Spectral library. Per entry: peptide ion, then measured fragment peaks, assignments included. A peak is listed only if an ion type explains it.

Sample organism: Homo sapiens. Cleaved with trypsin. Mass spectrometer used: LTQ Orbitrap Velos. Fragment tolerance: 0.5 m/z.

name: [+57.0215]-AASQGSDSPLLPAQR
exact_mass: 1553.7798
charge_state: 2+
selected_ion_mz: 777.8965
m/e	Height %	annotation
471.4	100	y4
1084.6	53	b11
1085.6	31	b11 M+1
794.6	18	y7
472.4	16	b5
971.5	12	b10
584.4	11	y5
881.7	11	y8
1067.7	10	b11-NH3
1140.8	8	y11
743.3	6	b8-H2O
678.7	5	y13²⁺
795.7	5	y7 M+1
674.4	5	b7
972.6	4	b10 M+1
1083.7	4	y10
996.7	4	y9
882.7	3	y8 M+1
1355.8	3	y13
1068.6	3	b11-NH3 M+1
954.5	3	b10-NH3
585.5	3	y5 M+1
1141.6	1	y11 M+1
559.4	1	b6
397.3	1	b4-H2O
415.3	1	b4
Match confidence: fairly high, 85%